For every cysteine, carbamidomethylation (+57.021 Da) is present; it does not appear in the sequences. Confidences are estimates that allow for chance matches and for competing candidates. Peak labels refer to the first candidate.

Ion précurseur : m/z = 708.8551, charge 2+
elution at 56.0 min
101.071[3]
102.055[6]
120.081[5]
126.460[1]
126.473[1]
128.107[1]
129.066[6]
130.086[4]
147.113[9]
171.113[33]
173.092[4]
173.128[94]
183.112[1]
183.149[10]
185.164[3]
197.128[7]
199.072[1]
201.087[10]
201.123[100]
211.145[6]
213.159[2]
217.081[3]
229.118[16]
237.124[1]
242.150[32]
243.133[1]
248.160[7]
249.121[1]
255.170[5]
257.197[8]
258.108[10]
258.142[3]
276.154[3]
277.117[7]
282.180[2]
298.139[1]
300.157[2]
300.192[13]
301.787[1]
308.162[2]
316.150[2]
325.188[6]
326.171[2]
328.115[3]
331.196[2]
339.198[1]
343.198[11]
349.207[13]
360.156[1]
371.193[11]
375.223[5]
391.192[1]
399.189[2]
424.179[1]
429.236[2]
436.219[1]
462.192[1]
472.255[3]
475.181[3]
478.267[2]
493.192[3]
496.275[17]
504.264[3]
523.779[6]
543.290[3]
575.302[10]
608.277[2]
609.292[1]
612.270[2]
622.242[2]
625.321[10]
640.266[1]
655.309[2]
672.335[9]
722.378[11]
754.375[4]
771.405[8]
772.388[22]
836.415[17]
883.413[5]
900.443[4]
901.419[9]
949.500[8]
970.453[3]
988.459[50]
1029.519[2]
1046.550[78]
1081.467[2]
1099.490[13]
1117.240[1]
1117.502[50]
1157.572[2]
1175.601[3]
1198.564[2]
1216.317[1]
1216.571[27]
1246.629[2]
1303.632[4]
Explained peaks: {"y1": 147.11, "y2": 248.16, "y3": 349.21, "y4": 496.28, "y5": 625.32, "y6": 772.39, "y8": 988.46, "y9": 1117.50, "y10": 1216.57, "b2": 201.12, "b3": 300.19, "b4": 429.24, "y1-NH3": 130.09, "y3-H2O": 331.20, "y4-H2O": 478.27, "y6-H2O": 754.38, "y7-H2O": 883.41, "y8-H2O": 970.45, "y9-H2O": 1099.49, "y10-H2O": 1198.56, "b2-H2O": 183.11, "b3-H2O": 282.18, "a2": 173.13, "internal-LV-CO": 185.16, "internal-ES-H2O": 199.07, "internal-LV": 213.16, "internal-ES": 217.08, "internal-VE": 229.12, "internal-FT": 249.12, "internal-EF": 277.12, "internal-VES-H2O": 298.14, "internal-VES": 316.15, "internal-ESEF": 493.19, "immonium E": 102.06, "immonium F": 120.08}
Proposed sequence: SLVESEFEFTTK (confidence 90%)
Modified residues: none | Formula: C64H97N13O23 | Theoretical neutral mass: 1415.6820 Da | Matched intensity: 56% | Bond coverage: 9 of 11 | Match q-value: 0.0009 | From protein: Geranylgeranyl transferase type-2 subunit alpha (SMACR_02326, A0A8S8ZYE0) | Species: Sordaria macrospora | Neutral mass: 1415.696 Da | Order taken from the database: S1-L2, S5-E6

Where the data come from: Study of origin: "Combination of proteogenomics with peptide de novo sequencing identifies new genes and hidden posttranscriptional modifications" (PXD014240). The analysed material came from Sordaria macrospora. Sample conditions: strain: R19027 (wild type); genotype: wild type; genome: PRJNA391581; material: mycelium; time: 7 days; medium: BMM liquid medium; method: trypsin digestion, pH 8. Peptides were produced with trypsin as the protease.